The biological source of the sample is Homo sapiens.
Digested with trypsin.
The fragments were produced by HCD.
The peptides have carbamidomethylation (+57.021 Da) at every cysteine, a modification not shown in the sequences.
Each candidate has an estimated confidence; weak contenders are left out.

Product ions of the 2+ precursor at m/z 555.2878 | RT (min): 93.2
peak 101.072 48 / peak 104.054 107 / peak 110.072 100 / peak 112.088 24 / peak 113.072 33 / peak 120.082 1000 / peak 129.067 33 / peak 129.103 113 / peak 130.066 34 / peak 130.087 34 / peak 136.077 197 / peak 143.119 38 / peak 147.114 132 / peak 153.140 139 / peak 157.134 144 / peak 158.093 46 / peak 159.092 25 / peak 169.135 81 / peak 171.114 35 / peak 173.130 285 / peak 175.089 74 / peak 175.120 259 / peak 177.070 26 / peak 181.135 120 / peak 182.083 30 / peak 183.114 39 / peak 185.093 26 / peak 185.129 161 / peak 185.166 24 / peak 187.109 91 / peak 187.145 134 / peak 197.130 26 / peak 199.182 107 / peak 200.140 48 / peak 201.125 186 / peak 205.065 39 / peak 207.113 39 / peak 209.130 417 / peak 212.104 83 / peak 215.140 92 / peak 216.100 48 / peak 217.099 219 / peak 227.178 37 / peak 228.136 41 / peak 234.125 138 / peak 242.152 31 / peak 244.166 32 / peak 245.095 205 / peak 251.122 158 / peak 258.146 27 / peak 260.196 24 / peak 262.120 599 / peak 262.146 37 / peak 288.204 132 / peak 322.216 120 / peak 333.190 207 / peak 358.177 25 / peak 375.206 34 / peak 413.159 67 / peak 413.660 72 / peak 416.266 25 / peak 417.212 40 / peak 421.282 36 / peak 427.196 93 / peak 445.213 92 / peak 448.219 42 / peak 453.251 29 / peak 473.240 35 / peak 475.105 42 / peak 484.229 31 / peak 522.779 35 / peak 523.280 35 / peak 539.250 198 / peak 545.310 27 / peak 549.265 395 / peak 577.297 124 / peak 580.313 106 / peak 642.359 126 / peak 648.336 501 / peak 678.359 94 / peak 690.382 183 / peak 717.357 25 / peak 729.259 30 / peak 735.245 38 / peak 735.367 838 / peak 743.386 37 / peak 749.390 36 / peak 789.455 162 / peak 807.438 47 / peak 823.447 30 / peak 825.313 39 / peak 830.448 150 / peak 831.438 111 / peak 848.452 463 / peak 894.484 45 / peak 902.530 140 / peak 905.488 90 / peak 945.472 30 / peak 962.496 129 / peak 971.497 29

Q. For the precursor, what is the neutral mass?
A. That works out to 1108.561 Da: (m/z − 1.00728) × 2.

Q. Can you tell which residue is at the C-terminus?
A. Arginine (R).

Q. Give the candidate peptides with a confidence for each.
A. FNLSVTDASR
Reliability: 99%

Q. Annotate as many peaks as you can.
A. imm R-NH3 at 112.09, imm F at 120.08, y1-NH3 at 158.09, int LS-CO at 173.13, y1 at 175.12, int LS-H2O at 183.11, int SV at 187.11, int NL-CO at 200.14, int LS at 201.13, int NL at 228.14, a2 at 234.13, b2-NH3 at 245.10, b2 at 262.12, y3 at 333.19, b3-NH3 at 358.18, b3 at 375.21, b4-NH3 at 445.21, y4 at 448.22, y9-NH3 2+ at 473.24, y5 at 549.27, y6 at 648.34, y7-H2O at 717.36, y7 at 735.37, y8-H2O at 830.45, y8 at 848.45, y9-NH3 at 945.47, y9 at 962.50

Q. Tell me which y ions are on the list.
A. y1, y3, y4, y5, y6, y7, y8 and y9.